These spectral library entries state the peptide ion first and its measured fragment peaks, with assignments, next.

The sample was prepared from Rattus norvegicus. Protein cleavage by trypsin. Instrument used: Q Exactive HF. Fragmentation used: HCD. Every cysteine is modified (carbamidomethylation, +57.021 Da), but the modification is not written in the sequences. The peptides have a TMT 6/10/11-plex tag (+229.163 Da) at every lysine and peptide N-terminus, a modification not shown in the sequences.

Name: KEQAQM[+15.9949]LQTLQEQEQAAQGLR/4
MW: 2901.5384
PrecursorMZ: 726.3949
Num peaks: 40
101.07 308 imm. Q
120.08 208
147.08 313
175.12 258 y1
212.10 219 int. QT-H2O
230.11 273 int. QT
230.17 203 cleaved tag
240.10 199 int. EQ-H2O
257.13 200 int. AQG
258.11 327 int. EQ
345.23 201 y3
376.28 207
434.74 244
448.79 167
473.28 186 y4
505.95 171
522.32 199 b5 2+
544.32 338 y5
595.84 390 b6 2+
614.33 253
615.36 401 y6
652.38 357 b7 2+
671.38 215
705.72 753
706.89 803
716.41 434 b8 2+
743.42 370 y7
757.93 372 b9-H2O 2+
766.43 162
766.93 575 b9 2+
780.43 999
823.48 235 b10 2+
836.97 373
868.47 179
872.46 325 y8
887.50 169 b11 2+
891.47 292
901.00 196
1000.52 247 y9
1129.56 260 y10
Posterior probability: 99%

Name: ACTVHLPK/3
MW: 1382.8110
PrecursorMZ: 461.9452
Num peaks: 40
101.07 105
110.07 543 imm. H
116.02 98
120.08 68
166.09 40
216.10 39
217.91 57
229.17 60
230.17 192 cleaved tag
237.17 75 y2 2+
248.18 53
285.69 220
289.68 92
305.17 41
315.26 58
343.25 355
359.03 135
376.28 471 y1
377.21 62
385.71 64
399.71 135 b5 2+
429.09 47
457.34 103
472.33 51
473.33 999 y2
480.26 38
509.33 109
562.28 83 b3
570.38 340
586.41 43 y3
593.35 43
600.34 146
633.36 51 a4
661.36 315 b4
669.36 55
681.41 34
687.37 61
721.41 37
798.42 39 b5
815.43 75
Posterior probability: 95%

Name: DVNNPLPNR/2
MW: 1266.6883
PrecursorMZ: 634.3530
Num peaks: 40
110.07 184
112.09 124 imm. R-NH3
175.12 654 y1
212.10 149 int. NP
230.17 999 cleaved tag
248.18 282
272.14 137 y2-NH3
273.21 152
329.24 111
345.20 595 b1
352.16 153
369.19 727 y3-NH3
376.28 295
386.21 355 y3
444.27 187 b2
473.33 153
500.79 196
549.29 133
558.31 284 b3
593.76 111
596.35 359 y5
602.37 151
603.36 230
625.35 226 precursor-H2O 2+
625.84 624 precursor-NH3 2+
636.32 277
644.36 107
672.35 969 b4
710.40 118 y6
769.41 169 b5
824.45 188 y7
854.50 170 a6
872.49 184
882.49 561 b6
923.51 337 y8
1038.54 143
1093.56 143
1109.57 265
1110.57 742
1111.57 754
Posterior probability: 99%